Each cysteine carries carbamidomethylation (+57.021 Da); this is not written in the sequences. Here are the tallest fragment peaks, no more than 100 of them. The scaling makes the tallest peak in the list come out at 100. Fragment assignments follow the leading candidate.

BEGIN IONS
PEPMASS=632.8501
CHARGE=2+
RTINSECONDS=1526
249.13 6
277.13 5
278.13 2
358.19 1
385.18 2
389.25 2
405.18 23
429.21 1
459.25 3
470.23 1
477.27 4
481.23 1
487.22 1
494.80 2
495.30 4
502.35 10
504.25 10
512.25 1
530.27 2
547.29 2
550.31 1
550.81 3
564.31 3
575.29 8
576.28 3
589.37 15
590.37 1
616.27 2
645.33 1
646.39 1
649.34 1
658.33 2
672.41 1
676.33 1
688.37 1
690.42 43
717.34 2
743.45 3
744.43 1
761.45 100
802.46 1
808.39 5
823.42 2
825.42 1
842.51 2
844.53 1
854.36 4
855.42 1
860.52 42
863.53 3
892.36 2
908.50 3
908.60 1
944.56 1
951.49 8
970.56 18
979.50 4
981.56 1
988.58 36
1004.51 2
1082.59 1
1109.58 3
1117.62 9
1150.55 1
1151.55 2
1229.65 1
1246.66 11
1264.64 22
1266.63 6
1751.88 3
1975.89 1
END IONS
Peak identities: 389.25 = y3; 589.37 = y5; 690.42 = y6; 761.45 = y7; 860.52 = y8; 988.58 = y9; 494.80 = y9++; 1117.62 = y10; 405.18 = b3; 504.25 = b4; 575.29 = b5; 676.33 = b6; 672.41 = y6-H2O; 743.45 = y7-H2O; 744.43 = y7-NH3; 842.51 = y8-H2O; 550.31 = y10-H2O++; 550.81 = y10-NH3++; 487.22 = b4-NH3; 658.33 = b6-H2O; 249.13 = a2; 547.29 = a5
Call: FEQVATSITIR
Estimated confidence: 99%
Close rivals: -
PTMs: none; Chemical formula: C56H93N15O18; Monoisotopic mass: 1263.6823 Da; Precursor error: +2.6 ppm; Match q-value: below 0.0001

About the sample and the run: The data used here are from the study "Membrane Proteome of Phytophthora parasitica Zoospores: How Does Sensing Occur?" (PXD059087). This sample is of Phytophthora nicotianae origin. Sample conditions: material: zoospore flagella membrane fraction; time: zoospore stage; medium: V8 liquid medium, then 2% water agar for 7 days, zoospores released in water; extract: membrane-enriched (Mem-PER), SDS-PAGE gel band in-gel tryptic digest. Proteins were digested with trypsin. Instrument = timsTOF Pro.